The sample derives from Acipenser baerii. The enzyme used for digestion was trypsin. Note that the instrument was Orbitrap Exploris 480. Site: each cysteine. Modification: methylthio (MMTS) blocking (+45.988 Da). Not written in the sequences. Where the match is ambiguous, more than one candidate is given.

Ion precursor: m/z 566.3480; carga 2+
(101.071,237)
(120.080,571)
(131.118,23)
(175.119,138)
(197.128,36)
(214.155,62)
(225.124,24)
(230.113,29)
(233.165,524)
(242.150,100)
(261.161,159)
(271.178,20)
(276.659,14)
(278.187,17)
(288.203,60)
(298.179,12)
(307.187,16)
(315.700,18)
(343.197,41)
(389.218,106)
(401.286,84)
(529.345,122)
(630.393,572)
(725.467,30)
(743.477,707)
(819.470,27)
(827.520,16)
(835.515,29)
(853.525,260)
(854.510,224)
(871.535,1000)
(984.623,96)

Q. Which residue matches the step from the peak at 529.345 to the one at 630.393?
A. Delta = 101.048; match: threonine (T) (residue mass 101.048).

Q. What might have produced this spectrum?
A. FLQLTQLLR
Assignment confidence: high, 99%
Other contenders: nothing close

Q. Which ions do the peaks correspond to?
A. imm Q (101.07), imm F (120.08), y1 (175.12), int. LQ-CO (214.16), int. TQ (230.11), a2 (233.17), int. LQ (242.15), b2 (261.16), y2-NH3 (271.18), y2 (288.20), y5-NH3++ (307.19), y5++ (315.70), int. QLT (343.20), b3 (389.22), y3 (401.29), y4 (529.35), y5 (630.39), y6-H2O (725.47), y6 (743.48), y7-H2O (853.53), y7-NH3 (854.51), y7 (871.54), y8 (984.62)

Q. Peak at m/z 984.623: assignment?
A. The peak at m/z 984.623 is the ion y8, which here means the last 8 residues (LQLTQLLR), charge 1+.

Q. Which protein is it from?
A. Guanylate cyclase (EOD39_8564, A0A662YZ26, Acipenser ruthenus), residues 1614 to 1622 (not unique: other genes encoding it, 6).

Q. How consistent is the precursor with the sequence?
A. Expected m/z 566.3479; deviation +0.2 ppm.

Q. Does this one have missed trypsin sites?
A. There are none.